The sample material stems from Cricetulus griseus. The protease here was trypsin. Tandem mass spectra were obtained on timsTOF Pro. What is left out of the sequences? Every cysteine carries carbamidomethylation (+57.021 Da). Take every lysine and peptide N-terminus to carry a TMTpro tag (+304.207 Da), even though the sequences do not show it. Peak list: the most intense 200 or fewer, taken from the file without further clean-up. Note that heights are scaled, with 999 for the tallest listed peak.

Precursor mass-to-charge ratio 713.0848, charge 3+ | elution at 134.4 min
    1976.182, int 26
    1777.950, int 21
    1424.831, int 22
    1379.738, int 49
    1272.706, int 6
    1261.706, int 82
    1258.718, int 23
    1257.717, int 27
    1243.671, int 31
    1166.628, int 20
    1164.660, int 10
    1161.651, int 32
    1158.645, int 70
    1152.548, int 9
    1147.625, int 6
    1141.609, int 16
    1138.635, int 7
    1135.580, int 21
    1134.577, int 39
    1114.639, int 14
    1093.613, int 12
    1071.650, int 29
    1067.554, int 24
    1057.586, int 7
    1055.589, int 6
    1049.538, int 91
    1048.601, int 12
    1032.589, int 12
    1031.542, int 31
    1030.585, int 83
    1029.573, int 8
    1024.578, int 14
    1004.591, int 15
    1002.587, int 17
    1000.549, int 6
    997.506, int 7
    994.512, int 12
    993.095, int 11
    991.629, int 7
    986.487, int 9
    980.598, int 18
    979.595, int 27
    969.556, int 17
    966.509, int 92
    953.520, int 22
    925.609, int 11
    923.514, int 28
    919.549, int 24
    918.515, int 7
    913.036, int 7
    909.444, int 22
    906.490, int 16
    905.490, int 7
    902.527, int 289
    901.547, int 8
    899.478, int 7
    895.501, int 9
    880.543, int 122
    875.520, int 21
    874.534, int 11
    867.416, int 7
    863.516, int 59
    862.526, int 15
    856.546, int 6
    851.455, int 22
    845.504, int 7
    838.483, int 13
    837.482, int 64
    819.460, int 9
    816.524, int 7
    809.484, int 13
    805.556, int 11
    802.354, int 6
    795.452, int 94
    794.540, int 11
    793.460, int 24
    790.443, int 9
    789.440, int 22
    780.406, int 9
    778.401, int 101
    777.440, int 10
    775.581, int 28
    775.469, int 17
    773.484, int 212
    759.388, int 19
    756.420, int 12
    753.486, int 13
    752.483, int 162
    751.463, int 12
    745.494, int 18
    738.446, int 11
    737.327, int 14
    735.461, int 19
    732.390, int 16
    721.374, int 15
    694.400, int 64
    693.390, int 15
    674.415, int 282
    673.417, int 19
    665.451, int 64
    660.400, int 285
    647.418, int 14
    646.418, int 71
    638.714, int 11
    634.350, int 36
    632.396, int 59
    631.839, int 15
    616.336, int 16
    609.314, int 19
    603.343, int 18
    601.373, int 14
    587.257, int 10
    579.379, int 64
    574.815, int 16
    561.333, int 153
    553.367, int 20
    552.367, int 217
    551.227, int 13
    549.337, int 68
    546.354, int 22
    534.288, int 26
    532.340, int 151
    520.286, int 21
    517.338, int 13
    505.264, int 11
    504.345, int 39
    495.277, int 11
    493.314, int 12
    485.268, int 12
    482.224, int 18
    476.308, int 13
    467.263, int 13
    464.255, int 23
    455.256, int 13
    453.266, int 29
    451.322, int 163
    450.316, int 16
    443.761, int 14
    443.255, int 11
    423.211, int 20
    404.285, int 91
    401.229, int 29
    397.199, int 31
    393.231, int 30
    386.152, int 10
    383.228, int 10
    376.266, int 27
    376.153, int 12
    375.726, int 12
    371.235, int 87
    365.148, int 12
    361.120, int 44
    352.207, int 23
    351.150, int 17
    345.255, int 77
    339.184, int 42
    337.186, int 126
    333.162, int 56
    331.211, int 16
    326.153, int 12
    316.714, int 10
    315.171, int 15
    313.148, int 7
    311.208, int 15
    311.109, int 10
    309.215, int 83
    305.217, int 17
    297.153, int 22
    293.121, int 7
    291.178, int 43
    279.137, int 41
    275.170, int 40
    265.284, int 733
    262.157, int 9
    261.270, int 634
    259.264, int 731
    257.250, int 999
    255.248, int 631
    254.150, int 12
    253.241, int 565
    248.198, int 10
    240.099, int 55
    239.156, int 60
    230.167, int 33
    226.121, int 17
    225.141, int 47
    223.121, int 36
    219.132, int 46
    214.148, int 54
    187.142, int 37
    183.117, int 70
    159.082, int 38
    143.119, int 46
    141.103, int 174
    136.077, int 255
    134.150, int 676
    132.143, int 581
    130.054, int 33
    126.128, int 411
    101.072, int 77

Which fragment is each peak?
y1+ (451.322), y2+ (552.367), y3+ (665.451), y4+ (752.483), y5+ (880.543), b1+ (404.285), b2+ (532.340), b3+ (660.400), b4+ (773.484), b5+ (902.527), b6+ (1030.585), b7+ (1158.645), b8+ (1257.717), y4-NH3+ (735.461), y5-H2O+ (862.526), y5-NH3+ (863.516), b7-NH3+ (1141.609), a2+ (504.345), a4+ (745.494), a5+ (874.534), a6+ (1002.587), imm Q (101.072), intact tag (305.217), tag reporter (126.128), tag reporter (132.143), tag reporter (134.150), y2+ iso1 (553.367), y4+ iso1 (753.486), b8+ iso1 (1258.718)

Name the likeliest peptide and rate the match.
VQQLEQQVQSLTK (99%)

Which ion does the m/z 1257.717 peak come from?
At m/z 1257.717: b8+, corresponding to the first 8 residues (VQQLEQQV), charge 1+.

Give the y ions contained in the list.
y1, y2, y3, y4 and y5.

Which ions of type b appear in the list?
b1, b2, b3, b4, b5, b6, b7 and b8.